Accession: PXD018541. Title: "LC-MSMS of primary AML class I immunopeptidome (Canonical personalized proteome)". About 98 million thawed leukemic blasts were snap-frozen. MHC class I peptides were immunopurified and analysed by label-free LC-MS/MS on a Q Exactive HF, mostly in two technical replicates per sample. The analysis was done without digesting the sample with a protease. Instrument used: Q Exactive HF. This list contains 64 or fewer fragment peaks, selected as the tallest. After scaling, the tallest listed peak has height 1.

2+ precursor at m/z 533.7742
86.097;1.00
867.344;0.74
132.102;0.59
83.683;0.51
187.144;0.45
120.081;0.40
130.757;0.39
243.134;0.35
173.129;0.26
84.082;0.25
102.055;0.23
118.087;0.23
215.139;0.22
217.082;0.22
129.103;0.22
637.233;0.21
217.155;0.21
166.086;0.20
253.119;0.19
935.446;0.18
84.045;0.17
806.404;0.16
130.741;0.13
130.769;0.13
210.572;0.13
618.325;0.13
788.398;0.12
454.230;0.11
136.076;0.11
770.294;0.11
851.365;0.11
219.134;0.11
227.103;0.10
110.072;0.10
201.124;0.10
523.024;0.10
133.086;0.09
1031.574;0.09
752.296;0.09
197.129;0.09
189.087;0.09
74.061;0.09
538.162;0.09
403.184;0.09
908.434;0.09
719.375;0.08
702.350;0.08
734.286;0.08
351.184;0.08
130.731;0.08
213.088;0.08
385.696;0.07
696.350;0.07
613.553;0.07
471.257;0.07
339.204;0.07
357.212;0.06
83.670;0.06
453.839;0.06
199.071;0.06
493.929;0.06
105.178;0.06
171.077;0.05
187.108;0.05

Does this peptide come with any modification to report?
Nope.

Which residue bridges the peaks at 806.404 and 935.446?
The gap equals 129.042 and corresponds to glutamate (E), which has a residue mass of 129.043.

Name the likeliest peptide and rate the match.
1. KEVNFTSEL, very strong

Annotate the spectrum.
74.061 immonium T, 84.045 immonium E-H2O, 84.082 immonium K-NH3, 86.097 immonium L/I, 102.055 immonium E, 120.081 immonium F, 132.102 y1, 243.134 y2-H2O, 339.204 b3-H2O, 351.184 b6-H2O++, 357.212 b3, 454.230 b4-NH3, 471.257 b4, 618.325 b5, 702.350 b6-NH3, 719.375 b6, 788.398 b7-H2O, 806.404 b7, 935.446 b8

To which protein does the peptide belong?
Targeting protein for Xklp2 (TPX2, Q9ULW0), residues 279 to 287.

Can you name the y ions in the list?
y1.

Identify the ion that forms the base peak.
The annotation at m/z 86.097 is immonium L/I, which stands for the immonium ion of leucine or isoleucine.